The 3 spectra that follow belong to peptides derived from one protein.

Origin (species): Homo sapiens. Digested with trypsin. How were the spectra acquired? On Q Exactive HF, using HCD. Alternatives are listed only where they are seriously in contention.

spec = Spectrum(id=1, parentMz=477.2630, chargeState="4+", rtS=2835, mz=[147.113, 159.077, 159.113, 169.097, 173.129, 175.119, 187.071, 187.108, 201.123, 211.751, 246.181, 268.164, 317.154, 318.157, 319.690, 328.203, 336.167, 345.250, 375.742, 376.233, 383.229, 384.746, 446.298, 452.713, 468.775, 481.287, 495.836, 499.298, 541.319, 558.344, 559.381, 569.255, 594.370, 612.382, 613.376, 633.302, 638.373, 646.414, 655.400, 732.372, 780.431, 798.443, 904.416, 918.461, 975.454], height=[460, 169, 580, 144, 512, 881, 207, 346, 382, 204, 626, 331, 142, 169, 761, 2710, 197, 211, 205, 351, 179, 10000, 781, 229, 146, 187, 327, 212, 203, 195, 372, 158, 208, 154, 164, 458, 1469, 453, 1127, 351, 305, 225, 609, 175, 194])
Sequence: VSVPTHPEAVGDASLTVVK 99%
Peaks accounted for:
- y1, 147.113
- y2, 246.181
- y3, 345.250
- y3 2+, 173.129
- y4, 446.298
- y5, 559.381
- y6, 646.414
- b2, 187.108
- b4, 383.229
- b9, 918.461
- b2-H2O, 169.097
- b3-H2O, 268.164
- a2, 159.113

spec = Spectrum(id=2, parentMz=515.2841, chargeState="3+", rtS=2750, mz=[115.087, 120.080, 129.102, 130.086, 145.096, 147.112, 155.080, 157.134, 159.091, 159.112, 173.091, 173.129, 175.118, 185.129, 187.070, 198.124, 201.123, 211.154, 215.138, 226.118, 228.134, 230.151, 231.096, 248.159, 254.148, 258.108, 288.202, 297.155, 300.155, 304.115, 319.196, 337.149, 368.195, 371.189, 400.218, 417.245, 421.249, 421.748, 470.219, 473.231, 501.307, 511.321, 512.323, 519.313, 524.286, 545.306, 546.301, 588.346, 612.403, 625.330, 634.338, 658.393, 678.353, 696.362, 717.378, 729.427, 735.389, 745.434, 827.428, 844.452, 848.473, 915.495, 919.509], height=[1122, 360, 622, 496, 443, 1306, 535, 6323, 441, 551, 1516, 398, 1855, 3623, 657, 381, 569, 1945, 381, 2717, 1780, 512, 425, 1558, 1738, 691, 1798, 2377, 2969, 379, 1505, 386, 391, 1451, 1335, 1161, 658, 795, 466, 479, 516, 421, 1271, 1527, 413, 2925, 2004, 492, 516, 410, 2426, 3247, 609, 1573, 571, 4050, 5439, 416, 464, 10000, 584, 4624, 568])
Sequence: ATVQPQAITDSLATK 99%
Peaks accounted for:
- y1, 147.112
- y2, 248.159
- y3, 319.196
- y5, 519.313
- y6, 634.338
- y7, 735.389
- y7 2+, 368.195
- y8, 848.473
- y9, 919.509
- y10 2+, 524.286
- b2, 173.091
- b4, 400.218
- b6, 625.330
- b7, 696.362
- y1-H2O, 129.102
- y1-NH3, 130.086
- y2-H2O, 230.151
- y5-H2O, 501.307
- y7-H2O, 717.378
- b2-H2O, 155.080
- b3-H2O, 254.148
- b7-H2O, 678.353
- a2, 145.096
- internal PQA, 297.155
- internal TDS, 304.115
Looks chimeric with: LADALQELR, 2+, precursor 514.79. Ions: y1 175.118, b2 185.129, y2 288.202, b3 300.155, b4 371.189, y3 417.245, y4 545.306, y6 729.427, y7 844.452

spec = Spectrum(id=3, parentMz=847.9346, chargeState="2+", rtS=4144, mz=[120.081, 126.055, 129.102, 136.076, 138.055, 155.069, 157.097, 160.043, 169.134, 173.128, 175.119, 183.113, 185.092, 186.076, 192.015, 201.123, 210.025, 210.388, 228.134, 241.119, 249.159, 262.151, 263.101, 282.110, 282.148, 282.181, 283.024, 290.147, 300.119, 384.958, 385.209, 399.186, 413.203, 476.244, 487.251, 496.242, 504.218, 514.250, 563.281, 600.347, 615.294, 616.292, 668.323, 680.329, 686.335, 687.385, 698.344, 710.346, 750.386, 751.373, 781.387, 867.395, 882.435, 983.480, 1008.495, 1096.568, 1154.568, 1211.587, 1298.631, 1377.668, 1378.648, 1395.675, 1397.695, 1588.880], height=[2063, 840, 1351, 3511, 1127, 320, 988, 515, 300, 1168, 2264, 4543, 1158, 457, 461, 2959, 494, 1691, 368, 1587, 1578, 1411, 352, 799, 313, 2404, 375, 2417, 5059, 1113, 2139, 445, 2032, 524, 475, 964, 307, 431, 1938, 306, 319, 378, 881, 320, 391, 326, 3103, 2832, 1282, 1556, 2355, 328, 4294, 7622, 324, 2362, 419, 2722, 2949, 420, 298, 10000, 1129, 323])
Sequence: VTVPSDITTAFSSVDR 99%
Peaks accounted for:
- y1, 175.119
- y2, 290.147
- y4, 476.244
- y5, 563.281
- y6, 710.346
- y7, 781.387
- y8, 882.435
- y9, 983.480
- y10, 1096.568
- y11, 1211.587
- y12, 1298.631
- y13, 1395.675
- y13 2+, 698.344
- b2, 201.123
- y13-H2O, 1377.668
- y13-NH3, 1378.648
- b2-H2O, 183.113
- b3-H2O, 282.181
- a2, 173.128
- internal PS-CO, 157.097
- internal PS, 185.092
- internal PSD-H2O, 282.110
- internal PSD, 300.119
- internal TVPS, 385.209
- internal VPSD, 399.186
- internal PSDI, 413.203
- internal PSDIT, 514.250
- F immonium, 120.081

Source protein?
Versican core protein (VCAN, P13611).